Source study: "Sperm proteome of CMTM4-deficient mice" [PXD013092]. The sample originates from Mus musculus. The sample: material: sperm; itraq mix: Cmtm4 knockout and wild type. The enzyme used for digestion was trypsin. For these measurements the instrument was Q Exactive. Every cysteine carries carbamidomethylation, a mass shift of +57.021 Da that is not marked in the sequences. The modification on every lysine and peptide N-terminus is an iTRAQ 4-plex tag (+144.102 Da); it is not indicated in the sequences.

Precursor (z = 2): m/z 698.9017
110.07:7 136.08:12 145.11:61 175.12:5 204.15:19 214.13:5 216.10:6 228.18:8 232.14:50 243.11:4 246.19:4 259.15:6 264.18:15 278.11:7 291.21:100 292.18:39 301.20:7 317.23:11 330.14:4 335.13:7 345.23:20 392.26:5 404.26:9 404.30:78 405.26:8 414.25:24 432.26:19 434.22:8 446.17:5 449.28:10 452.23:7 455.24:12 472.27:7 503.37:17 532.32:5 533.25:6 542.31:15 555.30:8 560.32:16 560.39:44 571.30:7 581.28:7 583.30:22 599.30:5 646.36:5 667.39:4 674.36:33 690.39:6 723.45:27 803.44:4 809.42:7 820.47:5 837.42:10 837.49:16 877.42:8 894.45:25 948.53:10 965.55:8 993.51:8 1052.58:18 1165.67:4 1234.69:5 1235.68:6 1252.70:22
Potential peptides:
1. SLSQNYGVLK [very strong]
Mods: only the fixed ones; Molecular formula: C57[13C]6H105N15[15N]2O18; Calculated mass: 1395.7965 Da; Precursor error: -5.5 ppm; Bond coverage: 9 of 9; Protein: Peroxiredoxin-2 (Prdx2, Q61171); Residues: 110-119; Protein's organism: Mus musculus; Stretches of unproven order: none
Peak assignments: immonium Y at 136.08; cleaved tag at 145.11; a1 at 204.15; internal SQ at 216.10; b1 at 232.14; internal QN at 243.11; internal NY at 278.11; y1 at 291.21; a2 at 317.23; internal SQN at 330.14; internal NYG at 335.13; b2 at 345.23; a3 at 404.26; y2 at 404.30; b3-H2O at 414.25; b3 at 432.26; y3 at 503.37; a4 at 532.32; b4-H2O at 542.31; b4 at 560.32; y4 at 560.39; a5 at 646.36; b5 at 674.36; prec-NH3++ at 690.39; y5 at 723.45; a6 at 809.42; y6-NH3 at 820.47; b6 at 837.42; y6 at 837.49; b7-NH3 at 877.42; b7 at 894.45; y7-NH3 at 948.53; y7 at 965.55; b8 at 993.51; y8 at 1052.58; y9 at 1165.67